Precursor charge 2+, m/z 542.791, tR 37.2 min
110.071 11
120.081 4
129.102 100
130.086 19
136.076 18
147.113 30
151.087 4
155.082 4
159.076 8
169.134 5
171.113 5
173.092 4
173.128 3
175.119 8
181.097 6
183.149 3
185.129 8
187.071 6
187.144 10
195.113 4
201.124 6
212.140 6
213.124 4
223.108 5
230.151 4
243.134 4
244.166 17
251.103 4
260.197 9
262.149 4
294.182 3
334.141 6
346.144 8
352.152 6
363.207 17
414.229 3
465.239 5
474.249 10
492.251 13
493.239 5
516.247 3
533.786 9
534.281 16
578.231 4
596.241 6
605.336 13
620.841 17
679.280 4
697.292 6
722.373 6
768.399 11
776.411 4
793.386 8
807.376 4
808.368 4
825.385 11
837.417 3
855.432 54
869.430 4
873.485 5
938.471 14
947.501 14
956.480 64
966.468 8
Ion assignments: 129.102 is y1-H2O; 130.086 is y1-NH3; 136.076 is Imm-Y; 147.113 is y1; 212.140 is b2-H2O; 213.124 is b2-NH3; 223.108 is internal SY-CO; 230.151 is b2; 243.134 is internal LE; 251.103 is internal SY; 260.197 is y2; 334.141 is internal TSY-H2O; 346.144 is internal LEC; 352.152 is internal TSY; 363.207 is y3; 465.239 is internal TSYL; 492.251 is y4; 533.786 is p-H2O(2+); 534.281 is p-NH3(2+); 605.336 is y5; 722.373 is b6; 768.399 is y6; 807.376 is b7-H2O; 825.385 is b7; 837.417 is y7-H2O; 855.432 is y7; 938.471 is b8; 956.480 is y8
Top candidate: KTSYLECIK
Confidence: confident, 99%
Mods: none
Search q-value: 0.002
Protein match: Serotransferrin (LOC113916747, A0A6J2CBT6)
Residues: 61-69
Order taken from the database: none

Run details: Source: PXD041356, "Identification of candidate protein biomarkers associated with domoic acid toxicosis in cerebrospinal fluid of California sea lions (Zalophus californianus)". The sample was sourced from Zalophus californianus. Recorded for this sample: material: cerebrospinal fluid; setting: stranded animals in rehabilitation, collected post-mortem. The sample was digested using trypsin. Measured on Orbitrap Fusion Lumos.